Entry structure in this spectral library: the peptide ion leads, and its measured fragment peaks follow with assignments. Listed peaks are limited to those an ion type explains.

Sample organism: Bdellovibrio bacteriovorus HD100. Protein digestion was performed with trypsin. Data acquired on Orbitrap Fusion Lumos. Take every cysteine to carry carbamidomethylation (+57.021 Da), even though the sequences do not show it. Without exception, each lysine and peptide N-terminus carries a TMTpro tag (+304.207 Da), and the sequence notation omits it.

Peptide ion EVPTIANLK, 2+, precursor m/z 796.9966
305.214	0.126 intact tag
383.226	0.032 PTIA internal
406.261	0.083 a(1)
434.257	1.000 b(1)
451.320	0.489 y(1)
497.271	0.055 PTIAN internal
505.331	0.208 a(2)
530.838	0.029 y(7)^2+
533.325	0.980 b(2)
564.403	0.208 y(2)
630.377	0.037 b(3)
678.446	0.303 y(3)
731.423	0.212 b(4)
749.484	0.424 y(4)
787.994	0.079 precursor-H2O^2+
788.486	0.111 precursor-NH3^2+
816.514	0.079 a(5)
826.500	0.031 b(5)-H2O
844.508	0.230 b(5)
862.570	0.121 y(5)
915.552	0.158 b(6)
963.619	0.046 y(6)
1001.590	0.034 a(7)
1029.589	0.178 b(7)
1042.661	0.040 y(7)-H2O
1043.646	0.058 y(7)-NH3
1060.667	0.843 y(7)
1142.673	0.179 b(8)
1159.739	0.117 y(8)
Assignment confidence: confident, 99%

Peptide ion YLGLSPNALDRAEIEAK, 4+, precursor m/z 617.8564
305.214	0.287 intact tag
317.198	0.319 y(3)-H2O^2+
451.320	1.000 y(1)
468.277	0.523 b(1)
522.357	0.146 y(2)
633.388	0.965 y(3)-H2O
638.383	0.438 b(3)
674.891	0.110 y(9)^2+
710.406	0.152 y(10)^2+
751.467	0.201 b(4)
767.432	0.250 y(11)^2+
815.955	0.223 y(12)^2+
838.499	0.152 b(5)
Assignment confidence: confident, 99%

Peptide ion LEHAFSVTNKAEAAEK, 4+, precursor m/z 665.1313
110.071	0.223 imm H
235.107	0.015 FS internal
305.214	0.099 intact tag
342.703	1.000 b(3)^2+
378.222	0.544 b(4)^2+
418.298	0.119 b(1)
451.320	0.189 y(1)
451.756	0.175 b(5)^2+
486.266	0.384 b(6)-H2O^2+
495.272	0.191 b(6)^2+
519.346	0.032 a(2)
535.800	0.082 b(7)-H2O^2+
547.341	0.539 b(2)
579.337	0.068 b(10)^3+
579.671	0.081 b(10)^3+ 13C
580.362	0.127 y(2)
586.324	0.078 b(8)-H2O^2+
648.399	0.051 TNK internal
651.399	0.162 y(3)
656.406	0.033 a(3)
677.913	0.063 y(7)^2+
684.399	0.136 b(3)
719.438	0.032 TNKA internal
722.435	0.164 y(4)
734.934	0.073 y(8)^2+
755.438	0.078 b(4)
785.457	0.191 y(9)^2+
834.990	0.053 y(10)^2+
851.479	0.085 y(5)
878.506	0.114 y(11)^2+
902.504	0.029 b(5)
922.516	0.108 y(6)
952.043	0.089 y(12)^2+
971.528	0.018 b(6)-H2O
987.560	0.022 y(13)^2+
Assignment confidence: confident, 99%